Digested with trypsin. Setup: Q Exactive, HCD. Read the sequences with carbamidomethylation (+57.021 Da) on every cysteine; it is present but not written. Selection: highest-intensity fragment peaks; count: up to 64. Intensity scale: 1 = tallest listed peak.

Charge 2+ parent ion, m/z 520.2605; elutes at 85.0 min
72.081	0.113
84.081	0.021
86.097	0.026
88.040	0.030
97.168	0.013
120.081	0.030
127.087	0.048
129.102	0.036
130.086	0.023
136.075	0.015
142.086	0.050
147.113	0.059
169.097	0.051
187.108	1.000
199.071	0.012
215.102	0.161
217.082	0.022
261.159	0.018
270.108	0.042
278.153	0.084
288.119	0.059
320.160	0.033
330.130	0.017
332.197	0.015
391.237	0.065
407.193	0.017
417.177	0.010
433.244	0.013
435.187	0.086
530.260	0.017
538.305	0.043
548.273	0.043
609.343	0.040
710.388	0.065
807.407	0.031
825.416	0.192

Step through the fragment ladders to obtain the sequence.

The uncharged mass of the precursor at m/z 520.2605 (2+) is 1038.506 Da.

y-ion ladder, read starting at the C-terminus, from H2O plus a proton (19.018):
y1 147.113: +128.095 = K
y2 278.153: +131.040 = M
y3 391.237: +113.084 = L/I
y4 538.305: +147.068 = F
y5 609.343: +71.038 = A
y6 710.388: +101.045 = T
y7 825.416: +115.028 = D
Gap from the last y ion to MH+: 214.10 = a mass that would fit D + V

Series: b; read from: N-terminus; start: a proton (1.007):
b2 215.102: +214.095 = a mass that would fit D + V
b3 330.130: +115.028 = D

So far the sequence reads {214.095}DTAFLMK, with masses in place of the unread parts. Leu and Ile weigh the same, so both are written L.

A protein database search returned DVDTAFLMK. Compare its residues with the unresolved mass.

The gap of 214.095 is DV, calculated 214.095.
Calculated mass 1038.506 Da; observed 1038.506 Da.

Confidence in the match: 0.99
Marked peaks: 147.113 y1 +K, 278.153 y2 +M, 391.237 y3 +L, 538.305 y4 +F, 609.343 y5 +A, 710.388 y6 +T, 825.416 y7 +D, 215.102 b2 +DV, 330.130 b3 +D, 129.102 y1-H2O, 130.086 y1-NH3, 807.407 y7-H2O, 88.040 a1, 187.108 a2, 199.071 int DT-H2O, 217.082 int DT, 261.159 int FL, 270.108 int DTA-H2O, 288.119 int DTA, 320.160 int TAF, 332.197 int AFL, 433.244 int TAFL, 435.187 int DTAF, 72.081 imm. V, 84.081 imm. K-NH3, 86.097 imm. L/I, 120.081 imm. F